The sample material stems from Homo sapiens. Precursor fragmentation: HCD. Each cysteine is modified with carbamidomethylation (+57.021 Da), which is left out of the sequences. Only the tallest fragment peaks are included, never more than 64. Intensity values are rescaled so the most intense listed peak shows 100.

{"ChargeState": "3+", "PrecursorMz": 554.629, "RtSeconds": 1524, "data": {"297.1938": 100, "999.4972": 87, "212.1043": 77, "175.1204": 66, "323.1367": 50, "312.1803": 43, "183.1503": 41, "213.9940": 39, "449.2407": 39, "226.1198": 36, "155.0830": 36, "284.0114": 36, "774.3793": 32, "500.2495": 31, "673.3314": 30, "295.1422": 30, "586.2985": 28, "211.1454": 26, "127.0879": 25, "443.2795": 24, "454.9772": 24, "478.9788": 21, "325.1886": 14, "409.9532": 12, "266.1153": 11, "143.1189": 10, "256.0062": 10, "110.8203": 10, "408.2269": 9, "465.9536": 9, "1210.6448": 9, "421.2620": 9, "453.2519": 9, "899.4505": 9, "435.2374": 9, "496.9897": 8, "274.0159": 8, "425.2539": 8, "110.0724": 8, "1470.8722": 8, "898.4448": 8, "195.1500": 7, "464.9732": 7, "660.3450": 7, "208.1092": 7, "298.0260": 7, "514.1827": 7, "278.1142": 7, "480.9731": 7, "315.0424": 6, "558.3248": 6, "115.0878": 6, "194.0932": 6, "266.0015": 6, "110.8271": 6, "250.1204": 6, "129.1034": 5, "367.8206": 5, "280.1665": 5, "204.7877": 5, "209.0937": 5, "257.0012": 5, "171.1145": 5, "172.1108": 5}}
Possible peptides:
1) GPGLQPLPQTSHHHR - 0.99
Monoisotopic mass: 1660.8546 Da; Share of listed intensity explained: 63%; From protein: Insulin-like 3 (INSL3, P51460); Position in protein: 88-102; Stretches of unproven order: G1-P2, P6-L7, P8-Q9
Identified fragments: 175.12 (y1) | 312.18 (y2) | 449.24 (y3) | 586.30 (y4) | 673.33 (y5) | 774.38 (y6) | 999.50 (y8) | 500.25 (y8++) | 155.08 (b2) | 212.10 (b3) | 325.19 (b4) | 453.25 (b5) | 660.35 (y11-H2O++) | 194.09 (b3-H2O) | 435.24 (b5-H2O) | 127.09 (a2) | 297.19 (a4) | 425.25 (a5) | 143.12 (int. GL-CO) | 171.11 (int. GL) | 183.15 (int. PL-CO) | 211.15 (int. PL) | 226.12 (int. QP) | 110.07 (immonium H)